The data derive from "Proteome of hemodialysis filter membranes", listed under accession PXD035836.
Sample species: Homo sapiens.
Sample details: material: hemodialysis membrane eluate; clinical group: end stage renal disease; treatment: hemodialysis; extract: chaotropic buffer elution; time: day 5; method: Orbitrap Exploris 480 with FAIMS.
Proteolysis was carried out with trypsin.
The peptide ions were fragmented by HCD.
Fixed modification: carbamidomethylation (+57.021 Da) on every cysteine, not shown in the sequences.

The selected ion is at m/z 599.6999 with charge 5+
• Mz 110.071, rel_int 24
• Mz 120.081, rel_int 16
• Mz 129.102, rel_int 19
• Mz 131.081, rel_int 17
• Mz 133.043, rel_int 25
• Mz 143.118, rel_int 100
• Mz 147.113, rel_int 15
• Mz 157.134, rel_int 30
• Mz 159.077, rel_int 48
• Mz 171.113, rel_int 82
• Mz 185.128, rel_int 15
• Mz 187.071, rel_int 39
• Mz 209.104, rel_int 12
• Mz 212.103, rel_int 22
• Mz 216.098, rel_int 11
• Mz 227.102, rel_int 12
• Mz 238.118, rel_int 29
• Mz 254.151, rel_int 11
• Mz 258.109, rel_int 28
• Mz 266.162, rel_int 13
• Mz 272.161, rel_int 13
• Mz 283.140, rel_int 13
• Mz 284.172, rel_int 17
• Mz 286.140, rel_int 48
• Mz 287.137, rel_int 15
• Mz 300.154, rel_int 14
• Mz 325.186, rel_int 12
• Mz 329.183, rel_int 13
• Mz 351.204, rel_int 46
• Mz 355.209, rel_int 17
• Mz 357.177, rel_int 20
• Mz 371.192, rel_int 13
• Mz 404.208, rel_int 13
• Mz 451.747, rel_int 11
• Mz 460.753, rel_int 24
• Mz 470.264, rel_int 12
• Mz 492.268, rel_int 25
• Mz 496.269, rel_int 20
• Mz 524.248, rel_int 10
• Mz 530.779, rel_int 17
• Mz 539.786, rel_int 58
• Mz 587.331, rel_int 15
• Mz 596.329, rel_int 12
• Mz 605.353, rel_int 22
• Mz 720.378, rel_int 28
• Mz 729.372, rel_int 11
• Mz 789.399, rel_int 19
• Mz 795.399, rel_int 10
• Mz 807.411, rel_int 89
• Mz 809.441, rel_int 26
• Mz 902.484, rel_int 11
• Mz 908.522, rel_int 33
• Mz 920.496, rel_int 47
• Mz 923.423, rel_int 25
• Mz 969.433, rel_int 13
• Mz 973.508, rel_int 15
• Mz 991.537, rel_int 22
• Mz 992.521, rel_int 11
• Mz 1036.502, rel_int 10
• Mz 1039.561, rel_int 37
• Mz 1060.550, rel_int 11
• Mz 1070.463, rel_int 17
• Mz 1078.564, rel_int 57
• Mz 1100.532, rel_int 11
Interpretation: no peptide assigned